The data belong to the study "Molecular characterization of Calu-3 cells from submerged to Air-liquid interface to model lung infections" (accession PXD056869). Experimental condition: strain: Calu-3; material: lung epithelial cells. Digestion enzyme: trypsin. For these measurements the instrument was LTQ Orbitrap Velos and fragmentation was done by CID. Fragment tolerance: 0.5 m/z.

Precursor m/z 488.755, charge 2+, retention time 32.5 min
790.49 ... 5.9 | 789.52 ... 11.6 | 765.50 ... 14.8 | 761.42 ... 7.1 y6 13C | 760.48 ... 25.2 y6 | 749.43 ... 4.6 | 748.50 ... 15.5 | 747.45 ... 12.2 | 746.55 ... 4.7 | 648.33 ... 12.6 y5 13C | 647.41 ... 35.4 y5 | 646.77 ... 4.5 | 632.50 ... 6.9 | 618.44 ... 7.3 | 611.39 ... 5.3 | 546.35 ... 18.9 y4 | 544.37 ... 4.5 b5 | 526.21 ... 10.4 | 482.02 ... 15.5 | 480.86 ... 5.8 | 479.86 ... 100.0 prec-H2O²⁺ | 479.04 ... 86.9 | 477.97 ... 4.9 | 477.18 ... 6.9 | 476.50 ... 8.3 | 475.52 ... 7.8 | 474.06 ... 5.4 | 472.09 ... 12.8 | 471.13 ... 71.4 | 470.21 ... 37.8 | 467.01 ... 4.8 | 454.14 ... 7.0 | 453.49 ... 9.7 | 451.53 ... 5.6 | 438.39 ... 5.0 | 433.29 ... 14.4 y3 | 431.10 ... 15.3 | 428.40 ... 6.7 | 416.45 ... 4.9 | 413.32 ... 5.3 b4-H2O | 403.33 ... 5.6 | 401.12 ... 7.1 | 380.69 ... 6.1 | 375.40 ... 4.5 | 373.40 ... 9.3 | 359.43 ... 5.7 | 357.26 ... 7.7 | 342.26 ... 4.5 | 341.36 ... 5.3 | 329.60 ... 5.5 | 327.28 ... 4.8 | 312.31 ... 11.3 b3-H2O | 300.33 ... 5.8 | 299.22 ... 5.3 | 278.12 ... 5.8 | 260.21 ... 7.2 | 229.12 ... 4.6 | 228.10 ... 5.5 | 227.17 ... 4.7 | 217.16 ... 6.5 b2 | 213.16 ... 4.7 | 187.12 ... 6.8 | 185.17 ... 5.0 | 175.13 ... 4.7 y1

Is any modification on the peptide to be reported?
No, there is none to report.

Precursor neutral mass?
Computed: 975.495 Da. Method: (m/z − 1.00728) × 2.

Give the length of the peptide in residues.
A total of 8 residues.

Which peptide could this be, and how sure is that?
* DTLTLEER	98%

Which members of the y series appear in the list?
y1, y3, y4, y5 and y6.

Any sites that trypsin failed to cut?
No missed cleavages.

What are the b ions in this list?
b2 and b5.